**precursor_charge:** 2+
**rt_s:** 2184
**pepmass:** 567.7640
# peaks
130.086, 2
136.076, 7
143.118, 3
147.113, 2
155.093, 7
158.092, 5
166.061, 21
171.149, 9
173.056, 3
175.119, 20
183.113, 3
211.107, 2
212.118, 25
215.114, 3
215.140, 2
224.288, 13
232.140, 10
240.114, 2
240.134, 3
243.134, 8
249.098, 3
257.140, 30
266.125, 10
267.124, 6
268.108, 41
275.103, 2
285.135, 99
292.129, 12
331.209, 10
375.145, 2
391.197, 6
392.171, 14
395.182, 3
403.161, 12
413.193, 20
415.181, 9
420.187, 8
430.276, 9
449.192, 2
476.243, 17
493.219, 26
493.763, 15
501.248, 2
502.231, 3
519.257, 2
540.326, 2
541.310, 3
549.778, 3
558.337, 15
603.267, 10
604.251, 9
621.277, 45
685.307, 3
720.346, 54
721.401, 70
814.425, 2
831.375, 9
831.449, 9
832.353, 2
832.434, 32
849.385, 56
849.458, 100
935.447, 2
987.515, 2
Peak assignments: y7 = 849.39; y6 = 720.35; y5 = 621.28; y4 = 493.22; y1 = 175.12; y3 = 392.17; y5-H2O = 603.27; y5-NH3 = 604.25; y7-H2O = 831.38; b4 = 415.18; y1-NH3 = 158.09; b2 = 173.06; y9-H2O(2+) = 501.25; y3-NH3 = 375.15
Top hit: DGIEVQTGC[Carbamidomethyl]R (high, 98%)
Modifications: carbamidomethylation on C9
Chemical formula: C44H75N15O18S
Mass error: -0.1 ppm
Bonds covered: 7 of 9
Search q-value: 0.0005
Protein's organism: Cajanus cajan
Observed mass: 1133.513 Da
Order not fixed by the main ion series: D1-G2, G8-C9

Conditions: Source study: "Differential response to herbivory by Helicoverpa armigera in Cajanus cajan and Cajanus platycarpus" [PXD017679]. Source organism: Cajanus cajan. The sample: material: leaf. The protein sample was treated with trypsin for digestion. For these measurements the instrument was Q Exactive HF.